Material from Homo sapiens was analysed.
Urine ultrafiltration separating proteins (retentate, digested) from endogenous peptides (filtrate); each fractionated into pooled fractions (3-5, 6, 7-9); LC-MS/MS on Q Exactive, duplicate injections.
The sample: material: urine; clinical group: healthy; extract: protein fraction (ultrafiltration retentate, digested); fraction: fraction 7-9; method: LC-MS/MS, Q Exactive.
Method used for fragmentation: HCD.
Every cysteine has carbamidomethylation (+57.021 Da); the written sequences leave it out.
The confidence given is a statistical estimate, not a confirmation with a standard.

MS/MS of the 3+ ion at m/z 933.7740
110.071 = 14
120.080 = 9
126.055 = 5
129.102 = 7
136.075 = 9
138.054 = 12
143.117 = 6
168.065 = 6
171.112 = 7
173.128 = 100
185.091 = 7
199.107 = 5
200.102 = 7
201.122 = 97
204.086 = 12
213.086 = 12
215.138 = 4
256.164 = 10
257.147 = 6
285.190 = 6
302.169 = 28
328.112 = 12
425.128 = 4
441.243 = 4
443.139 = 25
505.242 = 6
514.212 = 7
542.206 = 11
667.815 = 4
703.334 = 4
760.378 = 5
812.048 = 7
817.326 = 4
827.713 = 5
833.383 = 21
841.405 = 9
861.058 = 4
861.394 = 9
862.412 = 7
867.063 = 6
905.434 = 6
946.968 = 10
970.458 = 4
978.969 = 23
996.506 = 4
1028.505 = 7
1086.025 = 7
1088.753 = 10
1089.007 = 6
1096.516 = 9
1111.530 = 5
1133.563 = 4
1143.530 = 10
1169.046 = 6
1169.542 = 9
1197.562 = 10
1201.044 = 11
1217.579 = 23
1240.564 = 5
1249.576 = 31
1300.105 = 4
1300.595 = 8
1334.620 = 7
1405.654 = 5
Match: SLTPDDDVFQYLAHTYASRNPNM(+15.99)K
Certainty: firm
Modified residues: oxidation on M23
Calculated monoisotopic mass: 2798.2970 Da
Precursor error: +1.1 ppm
Explained intensity: 78%
Bonds covered: 15 of 23
Protein match: Carboxypeptidase M (CPM, P14384)
Location: 214-237
Order not fixed by the main ion series: S1-L2, Y11-L12, Y16-A17, S18-N20, P21-K24
Labelled peaks: 110.071 [Imm-H] | 120.080 [Imm-F] | 129.102 [y1-H2O] | 136.075 [Imm-Y] | 171.112 [internal-TP-CO] | 173.128 [a2] | 185.091 [internal-PD-CO] | 199.107 [internal-TP] | 201.122 [b2] | 213.086 [internal-PD] | 215.138 [internal-LT] | 302.169 [b3] | 328.112 [internal-PDD] | 441.243 [y4-CH4SO] | 443.139 [internal-PDDD] | 505.242 [y4] | 542.206 [internal-PDDDV] | 667.815 [y11(2+)] | 703.334 [y12(2+)] | 833.383 [y21(3+)] | 841.405 [y14(2+)] | 862.412 [y7] | 867.063 [y22(3+)] | 905.434 [y15(2+)] | 946.968 [y16-CH4SO(2+)] | 970.458 [y16-NH3(2+)] | 978.969 [y16(2+)] | 996.506 [y17-CH4SO(2+)] | 1028.505 [y17(2+)] | 1086.025 [y18(2+)] | 1096.516 [y9] | 1111.530 [y19-CH4SO(2+)] | 1133.563 [y10-CH4SO] | 1143.530 [y19(2+)] | 1169.046 [y20-CH4SO(2+)] | 1169.542 [y20-CH4SO(2+) M+1] | 1197.562 [y10] | 1201.044 [y20(2+)] | 1240.564 [y21-H2O(2+)] | 1249.576 [y21(2+)] | 1334.620 [y11] | 1405.654 [y12]